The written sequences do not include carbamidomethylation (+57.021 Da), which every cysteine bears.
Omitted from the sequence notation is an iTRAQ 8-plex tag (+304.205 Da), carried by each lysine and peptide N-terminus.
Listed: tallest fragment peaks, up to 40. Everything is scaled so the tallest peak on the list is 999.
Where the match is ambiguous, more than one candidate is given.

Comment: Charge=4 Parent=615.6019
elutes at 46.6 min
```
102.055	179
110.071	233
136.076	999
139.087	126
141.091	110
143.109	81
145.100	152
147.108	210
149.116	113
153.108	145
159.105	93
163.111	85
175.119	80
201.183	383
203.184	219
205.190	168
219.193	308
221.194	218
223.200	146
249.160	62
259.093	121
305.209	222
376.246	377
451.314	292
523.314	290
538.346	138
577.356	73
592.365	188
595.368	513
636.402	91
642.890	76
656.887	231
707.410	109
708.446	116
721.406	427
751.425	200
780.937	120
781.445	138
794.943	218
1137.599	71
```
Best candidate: AFLDKEEFYIGSK
Match confidence: almost certain, 99%
Formula: C94[13C]21H179N24[15N]3O31
Calculated mass: 2458.3876 Da
Share of listed intensity explained: 58%
Bonds covered: 12 of 12
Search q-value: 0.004
Neutral mass: 2458.378 Da
Cleavage: one end was not made by the enzyme
Assignments: immonium E 102.055, immonium Y 136.076, internal EE 259.093, tag ion 305.209, b1 376.246, y1 451.314, b2 523.314, y2 538.346, y3-H2O 577.356, b5²⁺ 592.365, y3 595.368, b3 636.402, b6²⁺ 656.887, y4 708.446, b7²⁺ 721.406, b4 751.425, b8²⁺ 794.943

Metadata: This sample is of Capra hircus origin. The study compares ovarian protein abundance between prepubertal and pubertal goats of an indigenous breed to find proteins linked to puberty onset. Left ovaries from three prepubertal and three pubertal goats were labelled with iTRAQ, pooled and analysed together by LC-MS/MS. The sample: strain: Anhui white goat; material: ovary; itraq mix: prepubertal and pubertal ovaries. The protease here was trypsin. Data acquired on Q Exactive HF.